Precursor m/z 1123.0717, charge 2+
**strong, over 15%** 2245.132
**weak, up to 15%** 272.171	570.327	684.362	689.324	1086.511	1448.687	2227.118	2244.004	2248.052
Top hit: EAQKLNIPVFAMVDTNSDPR
Match confidence: high
Next best: -
Chemical formula: C97H157N27O32S
Theoretical neutral mass: 2244.1209 Da
Precursor mass error: +3.6 ppm
Share of listed intensity explained: 92%
Bonds covered: 5 of 19
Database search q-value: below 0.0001
Source protein: Small ribosomal subunit protein uS2 (rpsB, A5FJG9)
Species: Flavobacterium johnsoniae
Measured neutral mass: 2244.129 Da
Residues the ladder does not order: E1-L5, P8-D14, T15-D18, P19-R20
Assigned peaks:
p: 2245.132
y6: 689.324
b5: 570.327
b6: 684.362
y2: 272.171
y13: 1448.687

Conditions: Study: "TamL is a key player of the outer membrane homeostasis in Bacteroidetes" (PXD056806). The sample is from Flavobacterium johnsoniae. Sample conditions: medium: CYE medium. Digestion of the proteins employed trypsin. Spectra from timsTOF Pro.